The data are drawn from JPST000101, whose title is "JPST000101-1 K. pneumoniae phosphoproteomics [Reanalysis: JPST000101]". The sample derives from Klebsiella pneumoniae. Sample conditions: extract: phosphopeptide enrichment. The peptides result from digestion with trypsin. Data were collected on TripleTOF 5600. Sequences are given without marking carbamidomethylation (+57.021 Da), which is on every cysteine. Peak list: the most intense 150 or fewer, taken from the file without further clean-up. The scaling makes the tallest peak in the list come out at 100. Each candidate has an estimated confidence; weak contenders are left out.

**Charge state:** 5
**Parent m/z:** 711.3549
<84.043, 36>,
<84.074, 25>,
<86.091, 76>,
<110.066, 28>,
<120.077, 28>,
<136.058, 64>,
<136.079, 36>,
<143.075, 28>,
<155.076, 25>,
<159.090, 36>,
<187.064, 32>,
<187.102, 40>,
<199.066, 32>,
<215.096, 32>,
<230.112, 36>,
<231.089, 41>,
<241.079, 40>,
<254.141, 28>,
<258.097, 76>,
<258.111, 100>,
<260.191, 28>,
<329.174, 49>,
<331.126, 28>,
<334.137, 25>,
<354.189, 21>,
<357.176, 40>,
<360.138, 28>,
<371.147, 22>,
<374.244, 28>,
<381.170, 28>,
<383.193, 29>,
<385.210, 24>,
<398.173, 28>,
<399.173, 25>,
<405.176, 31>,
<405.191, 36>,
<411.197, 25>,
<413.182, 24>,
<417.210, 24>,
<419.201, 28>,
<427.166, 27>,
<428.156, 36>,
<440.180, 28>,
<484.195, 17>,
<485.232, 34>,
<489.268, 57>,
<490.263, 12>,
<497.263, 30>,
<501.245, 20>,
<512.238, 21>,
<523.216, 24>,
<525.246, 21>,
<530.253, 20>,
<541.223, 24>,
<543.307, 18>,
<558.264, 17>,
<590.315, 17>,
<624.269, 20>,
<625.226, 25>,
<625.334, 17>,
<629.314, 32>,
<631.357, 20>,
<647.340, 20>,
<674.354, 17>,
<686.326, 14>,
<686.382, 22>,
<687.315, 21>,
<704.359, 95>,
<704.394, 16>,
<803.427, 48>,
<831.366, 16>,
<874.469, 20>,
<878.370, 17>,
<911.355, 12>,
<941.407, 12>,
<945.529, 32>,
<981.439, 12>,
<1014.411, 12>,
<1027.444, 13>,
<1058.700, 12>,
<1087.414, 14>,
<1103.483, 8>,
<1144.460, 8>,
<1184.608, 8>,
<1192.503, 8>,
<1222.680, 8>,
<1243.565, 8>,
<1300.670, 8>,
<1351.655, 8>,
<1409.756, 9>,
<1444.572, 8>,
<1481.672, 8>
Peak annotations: 374.24 [y3 +NLK], 489.27 [y4 +D], 590.32 [y5 +T], 647.34 [y6 +G], 704.36 [y7 +G], 803.43 [y8 +V], 874.47 [y9 +A], 1409.76 [y14], 258.11 [b3 +AAD], 357.18 [b4 +V], 686.33 [b7 +VTE], 629.31 [y6-H2O], 230.11 [a3], 331.13 [int TDN], 360.14 [int TEE], 385.21 [int ADVV], 136.08 [Imm-Y]
Best match: AADVVTEEANSNTEEGLTQLATSYIAAVGGTDNLK (90%)
PTMs: none; Theoretical neutral mass: 3551.7115 Da; Intensity explained: 26%; Residues whose order the peaks leave open: A1-D3, V5-E7, E8-A21, T22-A26, N33-K35